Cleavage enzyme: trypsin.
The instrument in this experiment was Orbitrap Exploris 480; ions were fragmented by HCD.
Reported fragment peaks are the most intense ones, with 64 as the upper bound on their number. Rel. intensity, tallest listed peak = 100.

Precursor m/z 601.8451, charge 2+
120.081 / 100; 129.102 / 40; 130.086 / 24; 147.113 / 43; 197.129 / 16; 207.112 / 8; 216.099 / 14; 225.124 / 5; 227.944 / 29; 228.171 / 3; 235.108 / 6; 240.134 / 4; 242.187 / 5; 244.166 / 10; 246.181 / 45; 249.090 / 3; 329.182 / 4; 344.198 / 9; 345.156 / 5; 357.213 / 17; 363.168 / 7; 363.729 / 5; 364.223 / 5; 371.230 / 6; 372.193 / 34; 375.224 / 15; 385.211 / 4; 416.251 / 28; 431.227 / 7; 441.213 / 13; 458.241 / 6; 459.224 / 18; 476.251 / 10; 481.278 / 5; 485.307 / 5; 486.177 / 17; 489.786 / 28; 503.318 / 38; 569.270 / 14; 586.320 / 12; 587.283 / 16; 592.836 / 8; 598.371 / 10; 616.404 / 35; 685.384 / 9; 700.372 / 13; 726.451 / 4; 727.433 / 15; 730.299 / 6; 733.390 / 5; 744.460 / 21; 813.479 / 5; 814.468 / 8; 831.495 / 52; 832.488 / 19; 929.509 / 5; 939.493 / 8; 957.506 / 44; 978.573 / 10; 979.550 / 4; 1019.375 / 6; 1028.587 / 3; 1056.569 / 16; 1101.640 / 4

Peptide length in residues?
10 amino acid residues.

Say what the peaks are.
y1 +K (147.113), y2 +V (246.181), y3 +E (375.224), y4 +K (503.318), y5 +I (616.404), y6 +Q (744.460), y7 +S (831.495), y7(2+) (416.251), y8(2+) +F (489.786), b2 +[-17.0265]-QL (225.124), b3 +F (372.193), b4 +S (459.224), b5 +Q (587.283), b6 +I (700.372), b8 +KE (957.506), b9 +V (1056.569), y1-18 (129.102), y1-17 (130.086), y2-18 (228.171), y3-18 (357.213), y4-18 (485.307), y6-18 (726.451), y6-17 (727.433), y6-18(2+) (363.729), y6-17(2+) (364.223), y7-18 (813.479), y7-17 (814.468), b2-18 (207.112), b4-18 (441.213), b5-18 (569.270), b8-18 (939.493), a2 (197.129), a3 (344.198), a4 (431.227), a8 (929.509), p-18(2+) (592.836), int. SQ (216.099), int. FS (235.108), int. IK (242.187), int. SQI (329.182), int. FSQ-18 (345.156), int. FSQ (363.168), int. IKE (371.230), int. LFSQ (476.251), imm. F (120.081)

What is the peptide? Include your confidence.
[-17.0265]-QLFSQIKEVK (prob. 99%)